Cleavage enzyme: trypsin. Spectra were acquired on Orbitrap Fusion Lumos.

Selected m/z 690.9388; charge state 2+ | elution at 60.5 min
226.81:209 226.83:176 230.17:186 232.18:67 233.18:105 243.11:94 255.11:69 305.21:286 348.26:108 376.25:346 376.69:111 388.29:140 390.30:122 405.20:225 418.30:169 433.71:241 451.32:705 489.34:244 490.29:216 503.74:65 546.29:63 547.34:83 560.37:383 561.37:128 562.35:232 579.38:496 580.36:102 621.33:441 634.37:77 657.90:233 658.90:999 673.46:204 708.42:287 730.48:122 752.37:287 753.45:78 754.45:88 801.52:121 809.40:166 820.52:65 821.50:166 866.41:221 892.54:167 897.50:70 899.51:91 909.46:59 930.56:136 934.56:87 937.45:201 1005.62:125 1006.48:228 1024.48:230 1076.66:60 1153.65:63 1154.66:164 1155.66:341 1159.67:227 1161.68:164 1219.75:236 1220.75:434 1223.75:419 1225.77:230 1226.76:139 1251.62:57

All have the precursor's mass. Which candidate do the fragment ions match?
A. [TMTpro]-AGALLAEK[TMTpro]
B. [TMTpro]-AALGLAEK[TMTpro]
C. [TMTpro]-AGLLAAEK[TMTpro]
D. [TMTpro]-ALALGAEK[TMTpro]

Answer: D
b and y ions that find a matching peak: 7 for A, 9 for B, 7 for C and 13 for D.

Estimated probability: 0.99
Explained peaks: 305.21 -> whole tag; 348.26 -> a1; 376.25 -> b1; 451.32 -> y1; 489.34 -> b2; 560.37 -> b3; 562.35 -> y2-H2O; 580.36 -> y2; 634.37 -> y3-NH3; 673.46 -> b4; 708.42 -> y4; 730.48 -> b5; 801.52 -> b6; 821.50 -> y5; 892.54 -> y6; 930.56 -> b7; 1005.62 -> y7
Probable co-eluting peptide: [TMTpro]-GQMMGGASINQIQK[TMTpro] (3+), giving 490.29 -> b2; 579.38 -> y2; 621.33 -> b3; 752.37 -> b4; 809.40 -> b5; 820.52 -> y4; 866.41 -> b6; 934.56 -> y5; 937.45 -> b7; 1024.48 -> b8; 1251.62 -> b10